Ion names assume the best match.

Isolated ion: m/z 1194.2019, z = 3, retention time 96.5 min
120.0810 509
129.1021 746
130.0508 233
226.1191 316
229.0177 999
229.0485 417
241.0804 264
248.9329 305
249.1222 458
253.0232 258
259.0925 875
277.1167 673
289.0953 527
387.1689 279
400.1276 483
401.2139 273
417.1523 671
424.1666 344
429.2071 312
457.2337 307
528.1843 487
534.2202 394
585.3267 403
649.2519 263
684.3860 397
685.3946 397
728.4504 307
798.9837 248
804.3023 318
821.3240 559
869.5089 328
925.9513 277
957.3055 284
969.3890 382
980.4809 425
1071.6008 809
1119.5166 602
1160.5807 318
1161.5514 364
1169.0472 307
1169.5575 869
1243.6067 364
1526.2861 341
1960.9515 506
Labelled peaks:
  424.17 y3
  585.33 b5
  684.39 b6
  869.51 b8
  1071.60 b10
  1119.52 b19++
  1169.05 b20++
  130.05 y1-H2O
  259.09 y2-H2O
  534.22 y4-H2O
  417.15 int(QC[+57.0215]Q)
  120.08 immonium F
Suggested sequence: KVLEDVGKTTPQYM[+15.9949]ENMEQVFEQC[+57.0215]QQFEE, 50% / KVLEDVGKTTPQYMENM[+15.9949]EQVFEQC[+57.0215]QQFEE, 40%
Localization is not certain.
From protein: Protein kinase C and casein kinase substrate in neurons protein 1 (PACSIN1, Q9BY11) | Location: 211-239 | Species: Homo sapiens | Neutral mass: 3579.584 Da

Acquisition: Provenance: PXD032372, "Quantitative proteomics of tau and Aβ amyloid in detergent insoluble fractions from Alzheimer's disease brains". The sample material stems from Homo sapiens. Sample conditions: material: frontal cortex; clinical group: Alzheimer's disease. The proteins were cleaved with Lys-N. Fragmentation was carried out by HCD, with Orbitrap Eclipse as the instrument.